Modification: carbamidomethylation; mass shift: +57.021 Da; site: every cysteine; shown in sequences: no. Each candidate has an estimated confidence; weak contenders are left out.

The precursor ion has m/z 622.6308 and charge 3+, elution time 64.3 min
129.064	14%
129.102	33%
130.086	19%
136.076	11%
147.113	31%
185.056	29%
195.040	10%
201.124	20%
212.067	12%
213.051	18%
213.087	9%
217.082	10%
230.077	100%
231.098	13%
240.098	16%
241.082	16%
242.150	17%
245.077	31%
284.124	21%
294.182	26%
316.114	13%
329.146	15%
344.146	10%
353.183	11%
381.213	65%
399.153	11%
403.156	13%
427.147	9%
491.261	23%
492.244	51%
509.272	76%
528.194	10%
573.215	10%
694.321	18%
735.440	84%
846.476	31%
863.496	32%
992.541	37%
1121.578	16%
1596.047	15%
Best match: DNVDEATEEQLIQSFK, probability 99%
Mods: none
Elemental formula: C79H124N20O32
Theoretical neutral mass: 1864.8691 Da
Bond coverage: 11 of 15
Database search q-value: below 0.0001
From protein: Putative alpha-actinin (G4VBW4)
Residues: 833-848
Taxon: Schistosoma mansoni
Neutral mass: 1864.871 Da
Peaks accounted for:
129.064	14% <unknown>
129.102	33% <y1-H2O>
130.086	19% <y1-NH3>
136.076	11% <unknown>
147.113	31% <y1>
185.056	29% <unknown>
195.040	10% <unknown>
201.124	20% <unknown>
212.067	12% <b2-H2O>
213.051	18% <b2-NH3>
213.087	9% <internal TE-H2O>
217.082	10% <internal DE-CO>
230.077	100% <b2>
231.098	13% <internal TE>
240.098	16% <unknown>
241.082	16% <unknown>
242.150	17% <internal QL>
245.077	31% <internal DE>
284.124	21% <unknown>
294.182	26% <y2>
316.114	13% <internal DEA>
329.146	15% <b3>
344.146	10% <internal VDE>
353.183	11% <unknown>
381.213	65% <y3>
399.153	11% <unknown>
403.156	13% <unknown>
427.147	9% <b4-NH3>
491.261	23% <y4-H2O>
492.244	51% <y4-NH3>
509.272	76% <y4>
528.194	10% <unknown>
573.215	10% <b5>
694.321	18% <unknown>
735.440	84% <y6>
846.476	31% <y7-NH3>
863.496	32% <y7>
992.541	37% <y8>
1121.578	16% <y9>
1596.047	15% <unknown>

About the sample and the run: Origin (species): Schistosoma mansoni. Recorded for this sample: material: esophageal fragment; time: adult, 45 days after mouse infection. Proteolytic enzyme: trypsin.